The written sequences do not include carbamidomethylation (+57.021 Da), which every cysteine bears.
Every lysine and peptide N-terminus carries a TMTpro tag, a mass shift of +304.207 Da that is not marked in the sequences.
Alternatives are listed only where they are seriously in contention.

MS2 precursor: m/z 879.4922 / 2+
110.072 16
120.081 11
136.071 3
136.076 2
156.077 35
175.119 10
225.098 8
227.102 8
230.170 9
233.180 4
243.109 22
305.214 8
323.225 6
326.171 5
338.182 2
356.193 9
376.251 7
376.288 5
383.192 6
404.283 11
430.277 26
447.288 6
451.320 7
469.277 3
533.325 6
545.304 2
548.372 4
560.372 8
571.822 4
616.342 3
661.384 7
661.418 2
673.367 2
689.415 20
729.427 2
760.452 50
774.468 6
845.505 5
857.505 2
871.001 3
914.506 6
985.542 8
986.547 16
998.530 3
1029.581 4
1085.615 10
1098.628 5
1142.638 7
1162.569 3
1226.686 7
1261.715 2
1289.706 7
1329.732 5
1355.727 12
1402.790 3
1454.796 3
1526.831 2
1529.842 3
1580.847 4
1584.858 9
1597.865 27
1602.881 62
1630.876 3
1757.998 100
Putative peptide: AALEAPEVGFILSH
Estimated probability: 99%
Modifications: only the fixed ones | Mass error: +0.8 ppm | Explained intensity: 42% | Backbone bonds with an ion: 13 of 13 | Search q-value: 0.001 | Organism: Python bivittatus | Peptide ends: one end was not made by the enzyme
Peak identities: 156.077 -> y1 +H, 243.109 -> y2 +S, 356.193 -> y3 +L, 469.277 -> y4 +I, 616.342 -> y5 +F, 673.367 -> y6 +G, 998.530 -> y9 +PEV, 376.251 -> b1 +A, 447.288 -> b2 +A, 560.372 -> b3 +L, 689.415 -> b4 +E, 760.452 -> b5 +A, 857.505 -> b6 +P, 986.547 -> b7 +E, 1085.615 -> b8 +V, 1142.638 -> b9 +G, 1289.706 -> b10 +F, 1402.790 -> b11 +I, 225.098 -> y2-H2O, 338.182 -> y3-H2O, 661.418 -> a4, 1261.715 -> a10, 227.102 -> int. PE, 326.171 -> int. PEV, 383.192 -> int. PEVG, 110.072 -> imm. H, 120.081 -> imm. F, 305.214 -> cleaved tag

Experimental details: The sample material stems from Python bivittatus. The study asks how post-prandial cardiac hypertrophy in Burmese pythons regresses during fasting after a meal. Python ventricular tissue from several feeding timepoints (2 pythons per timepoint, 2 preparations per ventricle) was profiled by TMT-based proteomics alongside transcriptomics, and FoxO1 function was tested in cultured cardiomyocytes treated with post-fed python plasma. Proteolysis: trypsin. Instrument: Q Exactive HF-X. The software merged each recognised isotope cluster into one peak at charge 1.